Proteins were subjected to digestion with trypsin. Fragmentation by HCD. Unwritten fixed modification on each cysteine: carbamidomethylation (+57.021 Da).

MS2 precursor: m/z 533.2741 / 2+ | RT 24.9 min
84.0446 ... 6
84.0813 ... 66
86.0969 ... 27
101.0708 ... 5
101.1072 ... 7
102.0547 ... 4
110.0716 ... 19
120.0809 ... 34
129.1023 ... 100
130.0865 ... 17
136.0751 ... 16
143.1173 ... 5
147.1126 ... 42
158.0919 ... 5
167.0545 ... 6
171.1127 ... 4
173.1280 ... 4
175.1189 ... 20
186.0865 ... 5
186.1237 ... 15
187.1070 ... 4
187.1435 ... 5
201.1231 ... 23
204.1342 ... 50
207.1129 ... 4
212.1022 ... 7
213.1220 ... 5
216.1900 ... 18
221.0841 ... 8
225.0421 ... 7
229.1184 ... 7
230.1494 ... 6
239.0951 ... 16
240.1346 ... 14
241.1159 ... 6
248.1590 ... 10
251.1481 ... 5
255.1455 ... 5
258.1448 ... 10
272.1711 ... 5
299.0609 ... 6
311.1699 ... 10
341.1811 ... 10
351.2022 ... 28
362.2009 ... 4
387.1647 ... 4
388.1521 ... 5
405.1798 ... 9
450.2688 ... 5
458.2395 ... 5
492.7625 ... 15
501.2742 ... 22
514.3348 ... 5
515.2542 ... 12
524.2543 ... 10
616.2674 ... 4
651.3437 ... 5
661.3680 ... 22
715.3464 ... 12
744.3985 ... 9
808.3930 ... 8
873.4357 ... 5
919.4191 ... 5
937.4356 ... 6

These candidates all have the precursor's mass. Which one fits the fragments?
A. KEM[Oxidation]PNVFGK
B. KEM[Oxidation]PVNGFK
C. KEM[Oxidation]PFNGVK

Candidate A. Matched fragment ions of the b and y series: 12 for A, 9 for B and 7 for C.

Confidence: very strong, 99%
Marked peaks:
* 147.1126 = y1
* 204.1342 = y2
* 351.2022 = y3
* 450.2688 = y4
* 661.3680 = y6
* 808.3930 = y7
* 937.4356 = y8
* 258.1448 = b2
* 405.1798 = b3
* 616.2674 = b5
* 715.3464 = b6
* 919.4191 = b8
* 129.1023 = y1-H2O
* 130.0865 = y1-NH3
* 186.1237 = y2-H2O
* 187.1070 = y2-NH3
* 744.3985 = y7-CH4SO
* 240.1346 = b2-H2O
* 241.1159 = b2-NH3
* 341.1811 = b3-CH4SO
* 387.1647 = b3-H2O
* 388.1521 = b3-NH3
* 651.3437 = b6-CH4SO
* 101.1072 = a1
* 230.1494 = a2
* 501.2742 = precursor-CH4SO++
* 311.1699 = internal PNV
* 458.2395 = internal PNVF
* 84.0446 = E-H2O immonium
* 84.0813 = K-NH3 immonium
* 102.0547 = E immonium
* 120.0809 = F immonium